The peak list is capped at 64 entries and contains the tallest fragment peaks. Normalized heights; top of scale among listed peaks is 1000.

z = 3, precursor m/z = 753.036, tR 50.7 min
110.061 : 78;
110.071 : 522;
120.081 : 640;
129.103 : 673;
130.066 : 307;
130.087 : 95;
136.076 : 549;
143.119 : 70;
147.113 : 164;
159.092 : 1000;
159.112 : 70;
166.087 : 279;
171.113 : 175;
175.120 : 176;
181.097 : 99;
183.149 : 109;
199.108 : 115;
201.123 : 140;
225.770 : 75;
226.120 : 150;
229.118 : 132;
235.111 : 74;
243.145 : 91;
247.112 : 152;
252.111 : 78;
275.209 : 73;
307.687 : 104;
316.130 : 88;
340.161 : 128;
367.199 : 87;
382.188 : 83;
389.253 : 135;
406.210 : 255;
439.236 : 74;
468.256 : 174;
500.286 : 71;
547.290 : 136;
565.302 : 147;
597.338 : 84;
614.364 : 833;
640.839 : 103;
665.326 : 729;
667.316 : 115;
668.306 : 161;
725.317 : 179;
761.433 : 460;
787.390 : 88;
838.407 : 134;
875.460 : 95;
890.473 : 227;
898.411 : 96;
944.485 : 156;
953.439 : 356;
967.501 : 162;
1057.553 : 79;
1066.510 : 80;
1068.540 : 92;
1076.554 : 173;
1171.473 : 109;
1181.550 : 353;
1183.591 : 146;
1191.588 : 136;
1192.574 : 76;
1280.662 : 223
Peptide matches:
1. KYNFDGIDLDWEFPQNKK - very high, 98%
PTMs: none
Monoisotopic mass: 2256.0851 Da
Bonds covered: 13 of 17
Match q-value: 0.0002
Order not fixed by the main ion series: K1-N3, F4-D5, P14-Q15
Fragment matches: 120.081 = immonium F, 129.103 = y1-H2O, 130.087 = y1-NH3, 136.076 = immonium Y, 143.119 = int(GI-CO), 147.113 = y1, 159.092 = immonium W, 171.113 = int(GI), 201.123 = int(ID-CO), 226.120 = int(PQ), 229.118 = int(ID), 243.145 = int(NK), 275.209 = y2, 307.687 = y5^2+, 316.130 = int(WE), 340.161 = int(PQN), 389.253 = y3, 406.210 = b3, 468.256 = int(PQNK), 500.286 = y4-NH3, 597.338 = y5-NH3, 614.364 = y5, 668.306 = b5, 725.317 = b6, 761.433 = y6, 838.407 = b7, 890.473 = y7, 953.439 = b8, 1066.510 = b9, 1076.554 = y8, 1181.550 = b10, 1191.588 = y9

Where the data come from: Proteins were subjected to digestion with trypsin. The peptide ions were fragmented by HCD.